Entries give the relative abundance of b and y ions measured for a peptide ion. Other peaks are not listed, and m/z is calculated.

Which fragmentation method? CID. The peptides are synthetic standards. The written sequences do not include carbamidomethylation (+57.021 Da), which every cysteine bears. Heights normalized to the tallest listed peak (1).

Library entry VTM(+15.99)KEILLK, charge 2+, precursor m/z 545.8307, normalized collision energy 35
201.123 / 0.06 [b2]; 260.197 / 0.12 [y2]; 373.281 / 0.12 [y3]; 445.773 / 0.71 [y7++];
486.365 / 0.18 [y4]; 496.296 / 1.00 [y8++]; 605.296 / 0.06 [b5]; 615.408 / 0.29 [y5];
718.380 / 0.12 [b6]; 743.503 / 0.29 [y6]; 831.464 / 0.24 [b7]; 890.538 / 0.24 [y7];
944.549 / 0.29 [b8]

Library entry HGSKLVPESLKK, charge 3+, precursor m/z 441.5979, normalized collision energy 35
147.113 / 0.02 [y1]; 238.166 / 0.01 [y4++]; 262.153 / 0.01 [b5++]; 275.208 / 0.03 [y2];
302.687 / 0.04 [y5++]; 311.687 / 0.26 [b6++]; 351.213 / 1.00 [y6++]; 360.214 / 0.04 [b7++];
388.292 / 0.02 [y3]; 400.747 / 0.03 [y7++]; 410.215 / 0.02 [b4]; 424.735 / 0.10 [b8++];
457.289 / 0.01 [y8++]; 468.251 / 0.03 [b9++]; 475.324 / 0.06 [y4]; 521.337 / 0.01 [y9++];
523.299 / 0.06 [b5]; 524.793 / 0.02 [b10++]; 588.840 / 0.10 [b11++]; 604.366 / 0.10 [y5];
622.367 / 0.29 [b6]; 701.419 / 0.42 [y6]

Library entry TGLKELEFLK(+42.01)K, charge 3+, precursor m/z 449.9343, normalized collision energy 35
147.113 / 0.02 [y1]; 159.076 / 0.07 [b2]; 215.655 / 0.01 [y3++]; 272.160 / 0.05 [b3];
289.189 / 0.59 [y4++]; 317.218 / 0.23 [y2]; 321.695 / 0.09 [b6++]; 353.710 / 0.04 [y5++];
386.216 / 0.77 [b7++]; 410.252 / 0.02 [y6++]; 430.302 / 0.50 [y3]; 459.750 / 0.06 [b8++];
516.292 / 0.04 [b9++]; 529.298 / 0.06 [b5]; 538.821 / 0.13 [y8++]; 577.371 / 1.00 [y4];
595.363 / 0.47 [y9++]; 601.345 / 0.08 [b10++]; 623.874 / 0.26 [y10++]; 642.382 / 0.17 [b6];
706.413 / 0.08 [y5]; 771.425 / 0.39 [b7]; 918.493 / 0.04 [b8]

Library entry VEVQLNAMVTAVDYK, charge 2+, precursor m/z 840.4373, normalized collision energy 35
310.176 / 0.15 [y2]; 328.187 / 0.07 [b3]; 425.203 / 0.39 [y3]; 456.245 / 0.08 [b4];
524.271 / 0.23 [y4]; 569.329 / 0.20 [b5]; 595.309 / 0.33 [y5]; 612.818 / 0.04 [y11++];
676.848 / 0.17 [y12++]; 683.372 / 0.12 [b6]; 696.356 / 0.79 [y6]; 726.382 / 0.63 [y13++];
754.409 / 0.23 [b7]; 790.903 / 0.12 [y14++]; 795.425 / 0.60 [y7]; 885.450 / 0.17 [b8];
926.465 / 0.57 [y8]; 984.518 / 0.35 [b9]; 997.502 / 0.43 [y9]; 1085.566 / 0.13 [b10];
1111.545 / 1.00 [y10]; 1156.603 / 0.15 [b11]; 1224.629 / 0.56 [y11]; 1255.672 / 0.29 [b12];
1352.688 / 0.27 [y12]; 1370.698 / 0.11 [b13]; 1451.756 / 0.08 [y13]; 1533.762 / 0.07 [b14]

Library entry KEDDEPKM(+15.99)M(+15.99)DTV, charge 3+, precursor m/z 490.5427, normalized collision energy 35
219.134 / 0.03 [y2]; 373.172 / 0.03 [b3]; 421.698 / 0.02 [b7++]; 427.193 / 0.10 [y7++];
481.196 / 0.05 [y4]; 568.734 / 0.03 [b9++]; 606.742 / 0.03 [y10++]; 617.241 / 0.16 [b5];
626.247 / 0.17 [b10++]; 671.263 / 0.17 [y11++]; 676.771 / 1.00 [b11++]

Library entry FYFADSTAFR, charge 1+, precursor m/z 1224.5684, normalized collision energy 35
458.207 / 0.02 [b3]; 494.272 / 0.02 [y4]; 581.304 / 1.00 [y5]; 644.271 / 0.04 [b5];
696.331 / 0.05 [y6]; 767.368 / 0.01 [y7]; 903.388 / 0.03 [b8]; 914.437 / 0.05 [y8];
1050.457 / 0.02 [b9]; 1077.500 / 0.03 [y9]

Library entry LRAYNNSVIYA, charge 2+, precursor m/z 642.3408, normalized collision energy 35
253.118 / 0.30 [y2]; 341.230 / 0.02 [b3]; 366.202 / 0.10 [y3]; 366.693 / 0.02 [b6++];
459.743 / 0.06 [b8++]; 465.271 / 0.01 [y4]; 504.293 / 0.02 [b4]; 516.285 / 0.30 [b9++];
552.303 / 0.04 [y5]; 585.799 / 0.04 [y10++]; 597.817 / 0.89 [b10++]; 618.336 / 0.03 [b5];
732.379 / 0.03 [b6]; 780.389 / 0.02 [y7]; 819.411 / 0.04 [b7]; 918.479 / 0.44 [b8];
943.452 / 0.02 [y8]; 1014.489 / 0.02 [y9]; 1031.563 / 1.00 [b9]

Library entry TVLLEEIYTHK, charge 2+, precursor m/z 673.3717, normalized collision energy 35
201.123 / 0.09 [b2]; 284.172 / 0.03 [y2]; 314.207 / 0.21 [b3]; 385.219 / 0.13 [y3];
395.708 / 0.01 [y6++]; 427.292 / 0.06 [b4]; 460.230 / 0.03 [y7++]; 516.772 / 0.10 [y8++];
548.283 / 0.34 [y4]; 556.334 / 0.05 [b5]; 573.314 / 1.00 [y9++]; 600.319 / 0.07 [b10++];
622.848 / 0.13 [y10++]; 661.367 / 0.28 [y5]; 685.377 / 0.07 [b6]; 790.409 / 0.28 [y6];
798.461 / 0.08 [b7]; 919.452 / 0.60 [y7]; 961.524 / 0.04 [b8]; 1032.536 / 0.39 [y8];
1062.572 / 0.03 [b9]; 1145.620 / 0.34 [y9]; 1199.631 / 0.05 [b10]

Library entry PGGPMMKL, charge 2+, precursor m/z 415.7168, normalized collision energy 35
132.102 / 0.12 [y1]; 155.081 / 0.11 [b2]; 212.103 / 0.11 [b3]; 260.197 / 0.41 [y2];
309.156 / 0.03 [b4]; 310.169 / 0.02 [y5++]; 338.680 / 0.04 [y6++]; 350.169 / 0.15 [b7++];
367.190 / 0.01 [y7++]; 391.237 / 0.15 [y3]; 440.196 / 0.26 [b5]; 522.278 / 0.03 [y4];
571.237 / 1.00 [b6]; 619.331 / 0.13 [y5]; 676.352 / 0.30 [y6]; 699.332 / 0.44 [b7];
733.374 / 0.43 [y7]